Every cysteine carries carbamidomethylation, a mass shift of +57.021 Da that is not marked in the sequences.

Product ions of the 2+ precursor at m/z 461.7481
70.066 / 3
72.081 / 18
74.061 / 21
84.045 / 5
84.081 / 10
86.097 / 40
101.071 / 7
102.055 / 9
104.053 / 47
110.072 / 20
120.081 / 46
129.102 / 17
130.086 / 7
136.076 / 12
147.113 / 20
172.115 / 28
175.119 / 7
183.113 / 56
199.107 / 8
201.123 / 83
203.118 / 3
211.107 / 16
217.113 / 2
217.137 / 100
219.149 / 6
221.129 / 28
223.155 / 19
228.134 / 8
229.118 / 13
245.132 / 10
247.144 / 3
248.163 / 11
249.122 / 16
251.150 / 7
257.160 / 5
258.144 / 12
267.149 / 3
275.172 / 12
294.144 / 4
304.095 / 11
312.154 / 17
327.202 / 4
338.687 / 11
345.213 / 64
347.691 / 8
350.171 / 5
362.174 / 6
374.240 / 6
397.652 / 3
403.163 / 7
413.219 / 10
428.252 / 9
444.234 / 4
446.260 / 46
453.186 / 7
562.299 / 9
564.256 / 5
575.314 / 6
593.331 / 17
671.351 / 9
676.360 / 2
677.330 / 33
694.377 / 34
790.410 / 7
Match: EVTFTPTK (0.99)
Formula: C42H67N9O14
Calculated monoisotopic mass: 921.4807 Da
Precursor error: +1.0 ppm
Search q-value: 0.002
From protein: Acetyl-CoA carboxylase (PSYICH_LOCUS350, A0A9P0CJ11)
Location: 1991-1998
Species: Psylliodes chrysocephalus
Stretches of unproven order: E1-V2
Fragment assignments:
mz,ion
70.07,imm. P
72.08,imm. V
74.06,imm. T
84.05,imm. E-H2O
84.08,imm. K-NH3
102.06,a1+
120.08,imm. F
129.10,y1-H2O+
130.09,y1-NH3+
147.11,y1+
199.11,internal TP
201.12,a2+
211.11,b2-H2O+
221.13,internal TF-CO
229.12,b2+
248.16,y2+
249.12,internal TF
312.15,b3-H2O+
327.20,y3-H2O+
338.69,y6-H2O++
345.21,y3+
347.69,y6++
350.17,internal TFT
428.25,y4-H2O+
446.26,y4+
575.31,y5-H2O+
593.33,y5+
676.36,y6-H2O+
694.38,y6+

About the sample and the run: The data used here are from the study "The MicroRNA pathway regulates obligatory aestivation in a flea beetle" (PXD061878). Sample species: Psylliodes chrysocephalus. Conditions of this sample: material: whole body, adult females (pool of 4). Digested with trypsin. The measurements used Q Exactive as the mass spectrometer and HCD for fragmentation.